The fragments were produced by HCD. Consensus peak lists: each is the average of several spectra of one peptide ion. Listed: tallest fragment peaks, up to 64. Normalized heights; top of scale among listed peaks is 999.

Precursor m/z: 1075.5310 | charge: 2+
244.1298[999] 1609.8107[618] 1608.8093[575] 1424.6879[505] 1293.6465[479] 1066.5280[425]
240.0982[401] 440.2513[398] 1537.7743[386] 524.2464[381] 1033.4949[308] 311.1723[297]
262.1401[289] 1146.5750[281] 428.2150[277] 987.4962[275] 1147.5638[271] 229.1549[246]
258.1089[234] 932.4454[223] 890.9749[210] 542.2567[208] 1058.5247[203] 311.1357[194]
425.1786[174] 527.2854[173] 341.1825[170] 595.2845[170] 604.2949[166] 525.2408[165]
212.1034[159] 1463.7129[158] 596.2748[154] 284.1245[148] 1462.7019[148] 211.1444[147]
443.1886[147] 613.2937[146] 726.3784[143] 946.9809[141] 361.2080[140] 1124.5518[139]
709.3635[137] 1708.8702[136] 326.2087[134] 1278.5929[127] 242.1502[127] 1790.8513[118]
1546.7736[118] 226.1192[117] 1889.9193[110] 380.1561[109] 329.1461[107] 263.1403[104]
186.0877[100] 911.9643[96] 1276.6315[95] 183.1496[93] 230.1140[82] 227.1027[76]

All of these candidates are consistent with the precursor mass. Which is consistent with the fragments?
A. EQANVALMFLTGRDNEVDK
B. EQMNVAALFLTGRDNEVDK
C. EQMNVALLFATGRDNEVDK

(A)

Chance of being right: 99%
Assignments: internal AN = 186.0877, a2 = 230.1140, b2-H2O = 240.0982, y2-H2O = 244.1298, b2 = 258.1089, y2 = 262.1401, y2 isotope = 263.1403, b3-H2O = 311.1357, b3 = 329.1461, y3 = 361.2080, b4-H2O = 425.1786, b4 = 443.1886, b5-H2O = 524.2464, b5-H2O isotope = 525.2408, b5 = 542.2567, b6-H2O = 595.2845, y5 = 604.2949, b6 = 613.2937, b7 = 726.3784, y8 = 932.4454, y17^2+ = 946.9809, y9 = 1033.4949, prec-H2O^2+ = 1066.5280, y10 = 1146.5750, y10 isotope = 1147.5638, y11 = 1293.6465, y12 = 1424.6879, y13 = 1537.7743, b14 = 1546.7736, y14 = 1608.8093, y14 isotope = 1609.8107